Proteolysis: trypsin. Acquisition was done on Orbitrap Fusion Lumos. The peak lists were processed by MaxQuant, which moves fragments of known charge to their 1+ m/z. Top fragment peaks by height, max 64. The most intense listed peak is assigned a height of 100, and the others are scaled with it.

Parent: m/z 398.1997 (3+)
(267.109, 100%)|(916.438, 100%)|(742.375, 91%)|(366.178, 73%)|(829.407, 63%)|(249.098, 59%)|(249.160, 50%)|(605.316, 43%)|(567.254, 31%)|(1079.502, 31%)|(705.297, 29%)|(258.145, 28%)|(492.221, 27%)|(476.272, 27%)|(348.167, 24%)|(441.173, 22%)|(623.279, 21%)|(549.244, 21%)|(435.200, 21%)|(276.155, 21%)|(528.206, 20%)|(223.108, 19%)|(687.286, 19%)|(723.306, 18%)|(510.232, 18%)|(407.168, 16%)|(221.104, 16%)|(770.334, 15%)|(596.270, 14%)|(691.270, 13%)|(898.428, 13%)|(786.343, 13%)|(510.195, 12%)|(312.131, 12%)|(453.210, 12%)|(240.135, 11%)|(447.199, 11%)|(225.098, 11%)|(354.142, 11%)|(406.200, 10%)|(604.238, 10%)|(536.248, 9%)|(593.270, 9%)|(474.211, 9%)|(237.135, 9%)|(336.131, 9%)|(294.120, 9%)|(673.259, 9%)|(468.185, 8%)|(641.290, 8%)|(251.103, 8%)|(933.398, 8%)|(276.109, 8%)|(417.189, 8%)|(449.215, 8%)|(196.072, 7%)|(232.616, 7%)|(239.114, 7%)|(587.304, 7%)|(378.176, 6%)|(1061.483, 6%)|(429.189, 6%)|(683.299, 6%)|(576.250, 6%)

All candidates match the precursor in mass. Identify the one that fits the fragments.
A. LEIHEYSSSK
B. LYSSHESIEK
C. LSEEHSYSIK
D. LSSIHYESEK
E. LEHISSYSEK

LYSSHESIEK, labeled B. Matched b and y ions: 1 for A, 7 for B, 4 for C, 3 for D and 2 for E.

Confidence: 99%
Fragment annotation:
y2 276.155
y4 476.272
y5 605.316
y6 742.375
y7 829.407
y8 916.438
y9 1079.502
y2-H2O 258.145
y5-H2O 587.304
y7-H2O++ 406.200
y8-H2O 898.428
y9-H2O 1061.483
b7-H2O 786.343
a2 249.160
internal SSH-H2O 294.120
internal SSH 312.131
internal SHE-H2O 336.131
internal SHE 354.142
internal SSHE 441.173